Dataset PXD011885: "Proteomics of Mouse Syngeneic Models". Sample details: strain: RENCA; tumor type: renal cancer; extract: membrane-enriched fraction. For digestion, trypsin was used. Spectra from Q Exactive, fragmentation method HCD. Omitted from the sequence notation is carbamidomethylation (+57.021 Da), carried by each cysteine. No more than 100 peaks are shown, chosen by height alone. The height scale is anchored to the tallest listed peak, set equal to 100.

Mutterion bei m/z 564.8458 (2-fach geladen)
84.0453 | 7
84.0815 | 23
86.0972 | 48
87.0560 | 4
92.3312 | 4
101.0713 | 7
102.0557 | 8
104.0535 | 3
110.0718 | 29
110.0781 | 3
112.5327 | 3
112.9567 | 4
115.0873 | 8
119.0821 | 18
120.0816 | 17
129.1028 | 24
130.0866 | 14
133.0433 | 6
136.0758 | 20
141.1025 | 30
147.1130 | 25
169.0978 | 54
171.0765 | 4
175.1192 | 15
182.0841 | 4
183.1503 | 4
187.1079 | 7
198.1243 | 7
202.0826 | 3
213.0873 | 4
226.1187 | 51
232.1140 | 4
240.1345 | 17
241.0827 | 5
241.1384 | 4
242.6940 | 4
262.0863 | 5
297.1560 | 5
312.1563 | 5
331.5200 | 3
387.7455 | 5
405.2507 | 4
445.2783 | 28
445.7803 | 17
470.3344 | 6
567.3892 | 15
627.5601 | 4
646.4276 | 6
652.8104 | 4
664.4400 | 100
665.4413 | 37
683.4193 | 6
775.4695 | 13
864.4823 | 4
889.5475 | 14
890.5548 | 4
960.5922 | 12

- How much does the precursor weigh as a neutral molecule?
  The neutral mass is 1127.677 Da, from (m/z − 1.00728) × 2.

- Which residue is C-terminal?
  K, lysine.

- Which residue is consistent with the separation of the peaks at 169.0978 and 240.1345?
  The observed gap, 71.0367, agrees with the residue mass of alanine (A), 71.0371.

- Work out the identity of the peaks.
  147.11 y1, 470.33 y4, 567.39 y5, 664.44 y6, 889.55 y8, 445.28 y8++, 960.59 y9, 169.10 b2, 240.13 b3, 129.10 y1-H2O, 130.09 y1-NH3, 775.47 y7-NH3, 141.10 a2, 198.12 int PQ-CO, 226.12 int PQ, 297.16 int APQ, 405.25 int PPPI, 84.05 immonium Q-NH3, 84.08 immonium K-NH3, 86.10 immonium L/I, 101.07 immonium Q, 241.14 b3 M+1, 445.78 y8++ M+1, 665.44 y6 M+1, 890.55 y8 M+1

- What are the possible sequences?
  APAPQPPPILK
Probability: 99%

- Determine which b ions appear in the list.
  b2 and b3.